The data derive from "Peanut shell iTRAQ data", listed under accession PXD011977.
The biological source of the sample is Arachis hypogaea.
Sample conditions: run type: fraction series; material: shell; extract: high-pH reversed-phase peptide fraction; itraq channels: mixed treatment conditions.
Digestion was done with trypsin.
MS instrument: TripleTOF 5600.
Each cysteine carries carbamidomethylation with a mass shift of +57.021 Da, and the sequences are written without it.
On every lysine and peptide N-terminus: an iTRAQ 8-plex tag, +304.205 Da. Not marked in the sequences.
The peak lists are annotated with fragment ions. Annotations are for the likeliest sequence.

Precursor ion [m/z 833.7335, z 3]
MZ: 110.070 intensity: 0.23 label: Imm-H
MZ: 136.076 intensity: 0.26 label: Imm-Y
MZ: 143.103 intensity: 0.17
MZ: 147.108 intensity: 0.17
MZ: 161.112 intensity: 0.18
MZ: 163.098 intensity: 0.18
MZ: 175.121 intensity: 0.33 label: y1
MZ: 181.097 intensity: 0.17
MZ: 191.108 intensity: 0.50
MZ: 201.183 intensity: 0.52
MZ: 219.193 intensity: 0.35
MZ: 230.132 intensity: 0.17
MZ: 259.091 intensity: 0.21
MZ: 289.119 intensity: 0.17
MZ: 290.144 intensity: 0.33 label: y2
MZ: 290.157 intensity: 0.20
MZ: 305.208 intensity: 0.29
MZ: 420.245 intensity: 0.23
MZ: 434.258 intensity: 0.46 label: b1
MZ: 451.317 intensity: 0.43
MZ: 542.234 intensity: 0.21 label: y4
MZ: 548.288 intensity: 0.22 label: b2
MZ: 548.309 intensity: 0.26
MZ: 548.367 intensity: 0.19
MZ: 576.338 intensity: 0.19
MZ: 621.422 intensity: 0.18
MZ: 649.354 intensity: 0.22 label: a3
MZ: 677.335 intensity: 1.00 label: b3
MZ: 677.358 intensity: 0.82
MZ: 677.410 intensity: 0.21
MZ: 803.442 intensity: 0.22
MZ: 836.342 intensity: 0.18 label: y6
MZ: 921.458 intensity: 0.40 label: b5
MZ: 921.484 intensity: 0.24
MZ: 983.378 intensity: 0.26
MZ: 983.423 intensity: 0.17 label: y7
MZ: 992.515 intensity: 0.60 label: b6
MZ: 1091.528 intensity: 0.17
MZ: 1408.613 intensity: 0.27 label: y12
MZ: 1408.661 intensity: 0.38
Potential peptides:
#1 ENEPFAVPTAGVFYMHDDR: 0.99
PTMs: only the fixed ones | Precursor error: -2.3 ppm | Share of listed intensity explained: 41% | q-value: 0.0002 | Protein: Btz domain-containing protein (Ahy_A07g037368, A0A445CIL1) | Organism: Arachis hypogaea | Stretches of unproven order: P4-F5, P8-V12, Y14-M15, H16-D17